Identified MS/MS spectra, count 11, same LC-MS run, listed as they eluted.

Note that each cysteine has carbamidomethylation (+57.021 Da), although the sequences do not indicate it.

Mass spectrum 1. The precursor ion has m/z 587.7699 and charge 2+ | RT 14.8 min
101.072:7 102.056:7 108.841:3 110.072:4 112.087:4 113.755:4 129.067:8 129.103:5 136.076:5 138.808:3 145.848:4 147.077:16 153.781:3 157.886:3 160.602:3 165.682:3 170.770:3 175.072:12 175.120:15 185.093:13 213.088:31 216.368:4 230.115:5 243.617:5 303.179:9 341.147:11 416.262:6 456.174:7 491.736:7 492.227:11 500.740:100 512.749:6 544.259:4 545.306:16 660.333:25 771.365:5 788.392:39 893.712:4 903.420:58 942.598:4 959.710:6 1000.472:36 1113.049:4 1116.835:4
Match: SSPDQDEIQR (almost certain, 99%)
Bond coverage: 9 of 9; Source protein: Possible secreted protein (Rv0394c, P95202); Location: 135-144; Protein's organism: Mycobacterium tuberculosis
Identified fragments:
175.12	y1
303.18	y2
416.26	y3
545.31	y4
660.33	y5
788.39	y6
903.42	y7
1000.47	y8
500.74	y8^2+
544.26	y9^2+
175.07	b2
771.37	y6-NH3
491.74	y8-H2O^2+
492.23	y8-NH3^2+
147.08	a2
185.09	internal-SP
213.09	internal-PD
341.15	internal-PDQ
456.17	internal-PDQD
101.07	imm(Q)
102.06	imm(E)
112.09	imm(R-NH3)

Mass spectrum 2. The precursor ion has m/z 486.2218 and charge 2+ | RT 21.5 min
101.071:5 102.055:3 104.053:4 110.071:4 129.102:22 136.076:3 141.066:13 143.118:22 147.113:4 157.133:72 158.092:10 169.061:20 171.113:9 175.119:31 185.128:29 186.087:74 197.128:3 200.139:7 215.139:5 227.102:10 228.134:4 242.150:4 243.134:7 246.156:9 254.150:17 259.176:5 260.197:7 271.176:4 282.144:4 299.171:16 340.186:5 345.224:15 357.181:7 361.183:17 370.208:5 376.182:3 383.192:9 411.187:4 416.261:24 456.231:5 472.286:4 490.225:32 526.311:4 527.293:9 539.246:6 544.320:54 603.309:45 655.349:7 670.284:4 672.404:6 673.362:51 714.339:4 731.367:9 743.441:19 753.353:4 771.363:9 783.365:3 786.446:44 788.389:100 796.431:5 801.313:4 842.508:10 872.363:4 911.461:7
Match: VAMMYNDK (highly likely, 90%)
Bond coverage: 6 of 7; Source protein: UPF0182 protein Rv3193c (Rv3193c, P9WFL3); Location: 871-878; Protein's organism: Mycobacterium tuberculosis
Identified fragments:
147.11	y1
376.18	y3
539.25	y4
670.28	y5
801.31	y6
872.36	y7
171.11	b2
129.10	y1-H2O
143.12	a2
104.05	imm(M)
136.08	imm(Y)
Another precursor seems to contribute: ANLEQAGLR, 2+, precursor 486.27. Ions: y1 175.12, b2 186.09, b3 299.17, y3 345.22, y4 416.26, y5 544.32, y6 673.36, y7 786.45

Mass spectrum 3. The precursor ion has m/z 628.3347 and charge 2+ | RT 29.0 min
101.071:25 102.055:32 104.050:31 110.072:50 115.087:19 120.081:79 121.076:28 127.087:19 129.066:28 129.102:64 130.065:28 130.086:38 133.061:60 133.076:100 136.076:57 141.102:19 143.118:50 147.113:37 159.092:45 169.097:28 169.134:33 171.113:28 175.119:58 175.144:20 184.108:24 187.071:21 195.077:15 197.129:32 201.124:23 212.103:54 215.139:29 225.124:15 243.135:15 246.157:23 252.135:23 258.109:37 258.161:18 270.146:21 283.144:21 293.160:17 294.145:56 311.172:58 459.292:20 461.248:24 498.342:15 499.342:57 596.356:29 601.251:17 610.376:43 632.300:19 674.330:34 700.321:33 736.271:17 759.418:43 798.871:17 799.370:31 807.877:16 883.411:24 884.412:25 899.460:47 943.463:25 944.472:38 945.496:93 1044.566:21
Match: NPVWYHNVVK (almost certain, 99%)
Bond coverage: 6 of 9; Source protein: F420H(2)-dependent quinone reductase Rv1558 (Rv1558, P9WP11); Location: 77-86; Protein's organism: Mycobacterium tuberculosis
Identified fragments:
147.11	y1
459.29	y4
596.36	y5
759.42	y6
945.50	y7
1044.57	y8
212.10	b2
311.17	b3
129.10	y1-H2O
130.09	y1-NH3
195.08	b2-NH3
293.16	b3-H2O
294.15	b3-NH3
184.11	a2
601.25	internal-WYHN
110.07	imm(H)
136.08	imm(Y)
159.09	imm(W)

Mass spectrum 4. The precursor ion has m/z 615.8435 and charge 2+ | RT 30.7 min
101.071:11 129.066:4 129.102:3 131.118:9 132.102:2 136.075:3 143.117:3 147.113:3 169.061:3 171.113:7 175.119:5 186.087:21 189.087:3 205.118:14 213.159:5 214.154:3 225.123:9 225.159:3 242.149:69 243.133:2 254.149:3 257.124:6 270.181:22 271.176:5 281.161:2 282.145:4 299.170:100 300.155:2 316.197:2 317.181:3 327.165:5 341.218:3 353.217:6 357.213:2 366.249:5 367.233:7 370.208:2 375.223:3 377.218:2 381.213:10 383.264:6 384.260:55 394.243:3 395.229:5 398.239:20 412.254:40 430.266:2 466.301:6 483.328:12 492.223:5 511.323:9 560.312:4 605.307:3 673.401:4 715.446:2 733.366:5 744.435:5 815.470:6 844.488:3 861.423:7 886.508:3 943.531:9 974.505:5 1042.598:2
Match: TSVGAAAISVAQR (highly likely, 90%)
Bond coverage: 8 of 12; Source protein: ESX-2 secretion system protein EccE2 (eccE2, P9WJE7); Location: 197-209; Protein's organism: Mycobacterium tuberculosis
Identified fragments:
175.12	y1
560.31	y5
673.40	y6
744.44	y7
815.47	y8
886.51	y9
943.53	y10
1042.60	y11
189.09	b2
327.17	b4-H2O
101.07	imm(Q)

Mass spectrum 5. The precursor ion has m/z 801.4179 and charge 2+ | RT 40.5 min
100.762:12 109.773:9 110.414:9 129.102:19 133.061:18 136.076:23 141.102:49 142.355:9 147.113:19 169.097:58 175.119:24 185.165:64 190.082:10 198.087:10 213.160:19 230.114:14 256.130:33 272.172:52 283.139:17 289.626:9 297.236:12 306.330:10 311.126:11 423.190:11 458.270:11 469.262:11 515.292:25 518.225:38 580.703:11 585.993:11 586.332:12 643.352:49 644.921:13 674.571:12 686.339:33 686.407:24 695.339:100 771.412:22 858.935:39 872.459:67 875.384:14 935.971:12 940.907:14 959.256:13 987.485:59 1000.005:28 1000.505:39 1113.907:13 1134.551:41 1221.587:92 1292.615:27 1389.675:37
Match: VLPASFDTQGAGSVPR (almost certain, 99%)
Bond coverage: 13 of 15; Source protein: Putative diacyglycerol O-acyltransferase Rv2484c (Rv2484c, P9WKB3); Location: 471-486; Protein's organism: Mycobacterium tuberculosis
Identified fragments:
175.12	y1
272.17	y2
458.27	y4
515.29	y5
586.33	y6
643.35	y7
771.41	y8
872.46	y9
987.49	y10
1134.55	y11
1221.59	y12
1292.62	y13
1389.68	y14
695.34	y14^2+
213.16	b2
686.34	y14-H2O^2+
185.17	a2
141.10	internal-PA-CO
169.10	internal-PA
230.11	internal-TQ
256.13	internal-PAS
518.23	internal-PASFD

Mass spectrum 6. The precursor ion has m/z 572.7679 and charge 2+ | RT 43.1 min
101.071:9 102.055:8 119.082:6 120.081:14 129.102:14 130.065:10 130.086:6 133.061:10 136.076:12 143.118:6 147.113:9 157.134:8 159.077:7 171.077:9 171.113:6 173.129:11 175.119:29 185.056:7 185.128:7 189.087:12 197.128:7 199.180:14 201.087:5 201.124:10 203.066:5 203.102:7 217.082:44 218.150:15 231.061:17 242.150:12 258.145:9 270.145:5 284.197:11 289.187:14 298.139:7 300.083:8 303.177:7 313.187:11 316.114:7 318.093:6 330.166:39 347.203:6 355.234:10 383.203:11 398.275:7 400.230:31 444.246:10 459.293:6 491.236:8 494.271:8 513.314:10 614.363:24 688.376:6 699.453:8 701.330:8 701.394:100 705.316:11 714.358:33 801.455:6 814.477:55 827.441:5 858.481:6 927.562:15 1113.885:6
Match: DDSLGYFATR (almost certain, 99%)
Bond coverage: 6 of 9; Source protein: Lysylphosphatidylglycerol biosynthesis bifunctional protein LysX (lysX, P9WFU7); Location: 317-326; Protein's organism: Mycobacterium tuberculosis
Identified fragments:
175.12	y1
347.20	y3
494.27	y4
714.36	y6
827.44	y7
231.06	b2
318.09	b3
300.08	b3-H2O
203.07	a2
120.08	imm(F)
136.08	imm(Y)
Another precursor seems to contribute: TDLLSTLPQR, 2+, precursor 572.32. Ions: b2 217.08, y2 303.18, b3 330.17, y3 400.23, y4 513.31, y5 614.36, y6 701.39, y7 814.48, y8 927.56

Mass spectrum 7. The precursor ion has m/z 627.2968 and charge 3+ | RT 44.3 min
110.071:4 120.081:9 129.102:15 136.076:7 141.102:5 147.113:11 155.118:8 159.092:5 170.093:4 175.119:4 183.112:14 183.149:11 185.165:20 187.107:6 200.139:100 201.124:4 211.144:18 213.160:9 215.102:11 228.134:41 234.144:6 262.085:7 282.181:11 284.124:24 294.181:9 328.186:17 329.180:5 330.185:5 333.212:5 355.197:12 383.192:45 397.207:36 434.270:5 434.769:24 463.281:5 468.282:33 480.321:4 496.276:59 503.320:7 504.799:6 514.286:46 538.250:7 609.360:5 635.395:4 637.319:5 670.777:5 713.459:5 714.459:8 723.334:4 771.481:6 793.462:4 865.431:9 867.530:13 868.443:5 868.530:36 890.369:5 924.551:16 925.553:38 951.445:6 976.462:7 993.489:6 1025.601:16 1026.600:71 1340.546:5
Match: VLDVISSEFSM(ox)DAHADK (highly likely, 90%)
Bond coverage: 5 of 16; Source protein: Putative peroxiredoxin Rv1608c (bcpB, P9WID9); Location: 127-143; Protein's organism: Mycobacterium tuberculosis
Identified fragments:
147.11	y1
890.37	y8
1340.55	y12
670.78	y12^2+
213.16	b2
328.19	b3
129.10	y1-H2O
609.36	b6-H2O
185.17	a2
110.07	imm(H)
120.08	imm(F)
Another precursor seems to contribute: NM(ox)QDLVEDFK, 2+, precursor 627.79. Ions: b2 262.09, y2 294.18, y4 538.25, y5 637.32, y7 865.43, y8 993.49

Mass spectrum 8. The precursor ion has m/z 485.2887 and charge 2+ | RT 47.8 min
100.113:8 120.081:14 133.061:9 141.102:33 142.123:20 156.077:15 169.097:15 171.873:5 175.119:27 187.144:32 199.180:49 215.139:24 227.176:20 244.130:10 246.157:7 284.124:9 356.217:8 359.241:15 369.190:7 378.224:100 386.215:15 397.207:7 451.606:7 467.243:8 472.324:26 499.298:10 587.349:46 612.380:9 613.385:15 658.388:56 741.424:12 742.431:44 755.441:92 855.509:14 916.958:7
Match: ITPADLLAR (almost certain, 99%)
Bond coverage: 7 of 8; Source protein: Probable soluble pyridine nucleotide transhydrogenase (sthA, P9WHH5); Location: 79-87; Protein's organism: Mycobacterium tuberculosis
Identified fragments:
175.12	y1
246.16	y2
359.24	y3
472.32	y4
587.35	y5
658.39	y6
755.44	y7
378.22	y7^2+
215.14	b2
187.14	a2
141.10	internal-PA-CO
169.10	internal-PA
199.18	internal-LL-CO
227.18	internal-LL
284.12	internal-PAD
397.21	internal-PADL

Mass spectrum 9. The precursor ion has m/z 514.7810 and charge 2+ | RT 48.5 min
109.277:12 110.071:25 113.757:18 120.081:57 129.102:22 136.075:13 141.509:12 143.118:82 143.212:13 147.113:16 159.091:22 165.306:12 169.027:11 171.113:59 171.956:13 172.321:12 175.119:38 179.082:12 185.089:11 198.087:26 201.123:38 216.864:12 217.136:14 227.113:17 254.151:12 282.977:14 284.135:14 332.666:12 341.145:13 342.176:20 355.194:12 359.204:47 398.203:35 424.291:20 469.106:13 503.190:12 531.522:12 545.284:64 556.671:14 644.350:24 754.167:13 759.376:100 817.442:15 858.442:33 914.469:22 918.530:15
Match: GLVDVWPSR (almost certain, 99%)
Bond coverage: 6 of 8; Source protein: Probable sugar transferase (Rv1516c, P71795); Location: 321-329; Protein's organism: Mycobacterium tuberculosis
Identified fragments:
175.12	y1
359.20	y3
545.28	y4
644.35	y5
759.38	y6
858.44	y7
171.11	b2
342.18	y3-NH3
143.12	a2
159.09	imm(W)

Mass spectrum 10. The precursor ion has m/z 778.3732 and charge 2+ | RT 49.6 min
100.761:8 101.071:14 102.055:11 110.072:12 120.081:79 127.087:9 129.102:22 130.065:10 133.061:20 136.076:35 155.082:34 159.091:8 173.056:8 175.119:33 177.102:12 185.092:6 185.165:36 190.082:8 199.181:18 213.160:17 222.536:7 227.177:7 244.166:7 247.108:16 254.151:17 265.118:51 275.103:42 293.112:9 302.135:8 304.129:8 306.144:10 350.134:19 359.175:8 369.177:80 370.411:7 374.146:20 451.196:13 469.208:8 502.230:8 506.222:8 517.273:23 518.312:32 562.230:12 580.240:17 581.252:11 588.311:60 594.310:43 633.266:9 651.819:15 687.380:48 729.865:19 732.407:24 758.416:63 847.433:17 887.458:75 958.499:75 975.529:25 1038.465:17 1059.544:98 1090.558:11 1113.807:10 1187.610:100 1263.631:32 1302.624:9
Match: EYGFTAEAVAAAAER (almost certain, 99%)
Bond coverage: 10 of 14; Source protein: Transketolase (tkt, P9WG25); Location: 682-696; Protein's organism: Mycobacterium tuberculosis
Identified fragments:
175.12	y1
517.27	y5
588.31	y6
687.38	y7
758.42	y8
887.46	y9
958.50	y10
1059.54	y11
1263.63	y13
293.11	b2
350.13	b3
275.10	b2-H2O
580.24	b5-H2O
102.06	a1
265.12	a2
302.14	internal-TAE
306.14	internal-GFT
469.21	internal-YGFT
120.08	imm(F)
136.08	imm(Y)

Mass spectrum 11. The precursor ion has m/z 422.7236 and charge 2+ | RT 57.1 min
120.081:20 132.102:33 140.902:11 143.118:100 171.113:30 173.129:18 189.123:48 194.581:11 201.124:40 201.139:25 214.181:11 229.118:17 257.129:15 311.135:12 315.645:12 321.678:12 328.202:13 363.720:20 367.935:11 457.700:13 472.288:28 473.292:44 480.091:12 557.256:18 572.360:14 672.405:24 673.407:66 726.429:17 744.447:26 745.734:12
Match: DLEQAVGI (almost certain, 98%)
Bond coverage: 4 of 7; Source protein: Probable diacyglycerol O-acyltransferase tgs2 (tgs2, P9WKC7); Location: 447-454; Protein's organism: Mycobacterium tuberculosis
Identified fragments:
132.10	y1
189.12	y2
229.12	b2
557.26	b5
171.11	y2-H2O
201.12	a2

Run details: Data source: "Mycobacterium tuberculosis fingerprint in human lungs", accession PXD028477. The study covers Homo sapiens and Mycobacterium tuberculosis H37Rv. Proof-of-concept study testing whether pulmonary tuberculosis can be diagnosed from exhaled breath condensate (EBC) by detecting Mycobacterium tuberculosis lipids, lipoarabinomannan and proteins. Label-free proteomics compared individual EBCs from smear-positive adult TB patients and culture- or smear-positive children with healthy adults, healthy children and adults with bacterial pneumonia, and followed some children during anti-TB treatment. Sample conditions: material: exhaled breath condensate; extract: total protein, trypsin digest. Protein cleavage by trypsin. Instrument = Q Exactive HF-X.